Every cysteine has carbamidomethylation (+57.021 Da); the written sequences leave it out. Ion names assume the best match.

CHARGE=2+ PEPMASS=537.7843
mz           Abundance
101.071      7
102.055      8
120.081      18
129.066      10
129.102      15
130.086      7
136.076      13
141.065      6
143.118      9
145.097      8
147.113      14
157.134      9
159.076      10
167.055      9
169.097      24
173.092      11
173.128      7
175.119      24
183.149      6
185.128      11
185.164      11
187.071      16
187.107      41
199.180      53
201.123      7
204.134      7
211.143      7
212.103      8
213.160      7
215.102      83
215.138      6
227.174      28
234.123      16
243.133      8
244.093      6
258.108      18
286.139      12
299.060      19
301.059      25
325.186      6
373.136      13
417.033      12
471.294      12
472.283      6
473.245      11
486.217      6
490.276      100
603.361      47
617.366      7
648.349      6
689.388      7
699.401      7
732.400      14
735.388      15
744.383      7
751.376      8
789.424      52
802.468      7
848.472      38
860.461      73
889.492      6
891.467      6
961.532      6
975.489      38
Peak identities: y1 +R 175.12 | y4 +PAF 490.28 | y5 +L 603.36 | y6 +E 732.40 | y7 +G 789.42 | y8 +A 860.46 | y9 +D 975.49 | b2 +VD 215.10 | b3 +A 286.14 | y4-NH3 473.25 | a2 187.11 | int. AG-CO 101.07 | int. AG 129.07 | int. DA-CO 159.08 | int. PA 169.10 | int. LP-CO 183.15 | int. DA 187.07 | int. LP 211.14 | int. EL-CO 215.14 | int. EL 243.13 | int. DAG 244.09 | int. AGE 258.11 | int. DAGE 373.14 | imm. E 102.06 | imm. F 120.08
Peptide call: VDAGELPAFR
Confidence: 0.99
Formula: C48H75N13O15
Precursor error: +3.2 ppm
Bond coverage: 7 of 9
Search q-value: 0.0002

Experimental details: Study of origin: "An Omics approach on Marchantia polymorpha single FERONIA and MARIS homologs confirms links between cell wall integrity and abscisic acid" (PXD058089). Sampled organism(s): Marchantia polymorpha. The sample: run type: fraction series; material: thallus with rhizoids; pooled conditions: Tak-1, Tak-2, Mpfer-1, Mpmri-1; extract: strong cation exchange fractionation; fraction: SCX fraction 6. The protease here was trypsin. Note that the data were acquired on Q Exactive Plus with HCD fragmentation.